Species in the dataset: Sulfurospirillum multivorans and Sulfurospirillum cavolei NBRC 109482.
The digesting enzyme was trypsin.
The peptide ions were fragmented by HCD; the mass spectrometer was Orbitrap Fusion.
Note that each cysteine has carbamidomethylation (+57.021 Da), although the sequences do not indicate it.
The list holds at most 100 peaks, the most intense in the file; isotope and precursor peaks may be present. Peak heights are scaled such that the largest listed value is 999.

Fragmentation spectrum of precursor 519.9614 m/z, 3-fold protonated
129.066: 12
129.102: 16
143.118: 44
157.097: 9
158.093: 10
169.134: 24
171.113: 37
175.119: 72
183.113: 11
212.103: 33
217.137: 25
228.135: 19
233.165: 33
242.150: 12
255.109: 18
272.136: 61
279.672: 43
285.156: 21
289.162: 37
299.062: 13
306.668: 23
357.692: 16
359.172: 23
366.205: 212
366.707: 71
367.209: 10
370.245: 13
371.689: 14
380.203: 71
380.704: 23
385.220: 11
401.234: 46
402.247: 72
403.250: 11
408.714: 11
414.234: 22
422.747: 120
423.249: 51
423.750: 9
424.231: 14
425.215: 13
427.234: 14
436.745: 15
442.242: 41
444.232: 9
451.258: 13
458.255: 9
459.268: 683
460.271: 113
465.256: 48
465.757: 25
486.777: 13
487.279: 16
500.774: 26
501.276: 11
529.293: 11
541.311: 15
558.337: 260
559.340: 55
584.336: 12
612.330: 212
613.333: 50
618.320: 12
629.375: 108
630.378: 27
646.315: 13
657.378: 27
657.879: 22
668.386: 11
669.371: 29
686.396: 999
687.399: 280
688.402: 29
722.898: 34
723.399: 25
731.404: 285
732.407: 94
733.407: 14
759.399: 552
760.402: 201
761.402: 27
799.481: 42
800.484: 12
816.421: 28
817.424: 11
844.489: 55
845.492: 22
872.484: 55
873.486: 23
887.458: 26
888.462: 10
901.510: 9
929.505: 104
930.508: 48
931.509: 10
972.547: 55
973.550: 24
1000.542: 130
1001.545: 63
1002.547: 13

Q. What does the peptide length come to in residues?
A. The peptide is 14 residues long.

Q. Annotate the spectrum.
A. 129.07 -> GA internal; 129.10 -> VG-CO internal; 143.12 -> IG-CO internal; 157.10 -> VG internal; 158.09 -> y1-NH3; 171.11 -> IG internal; 175.12 -> y1; 212.10 -> PN internal; 217.14 -> a2; 228.14 -> LN internal; 242.15 -> IGA internal; 272.14 -> y2-NH3; 279.67 -> y5++; 285.16 -> GLN internal; 289.16 -> y2; 306.67 -> b5++; 359.17 -> PNF internal; 371.69 -> b6-NH3++; 380.20 -> b6++; 380.70 -> b6++ isotope; 385.22 -> y3-NH3; 401.23 -> b3; 402.25 -> y3; 403.25 -> y3 isotope; 436.75 -> b7++; 442.24 -> y4-NH3; 459.27 -> y4; 460.27 -> y4 isotope; 465.26 -> b8++; 465.76 -> b8++ isotope; 500.77 -> b9++; 501.28 -> b9++ isotope; 541.31 -> y5-NH3; 558.34 -> y5; 559.34 -> y5 isotope; 584.34 -> a5; 612.33 -> b5; 613.33 -> b5 isotope; 629.38 -> y6; 630.38 -> y6 isotope; 657.38 -> y12++; 657.88 -> y12++ isotope; 669.37 -> y7-NH3; 686.40 -> y7; 687.40 -> y7 isotope; 688.40 -> y7 2nd isotope; 722.90 -> y13++; 723.40 -> y13++ isotope; 731.40 -> a6; 732.41 -> a6 isotope; 733.41 -> a6 2nd isotope; 759.40 -> b6; 760.40 -> b6 isotope; 761.40 -> b6 2nd isotope; 799.48 -> y8; 800.48 -> y8 isotope; 844.49 -> a7; 845.49 -> a7 isotope; 872.48 -> b7; 873.49 -> b7 isotope; 901.51 -> a8; 929.51 -> b8; 930.51 -> b8 isotope; 931.51 -> b8 2nd isotope; 972.55 -> a9; 973.55 -> a9 isotope; 1000.54 -> b9; 1001.55 -> b9 isotope; 1002.55 -> b9 2nd isotope

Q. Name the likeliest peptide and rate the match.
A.
  LMRPNFIGAVGLNR 0.99

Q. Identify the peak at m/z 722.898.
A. At m/z 722.898: y13++, corresponding to the last 13 residues (MRPNFIGAVGLNR), charge 2+.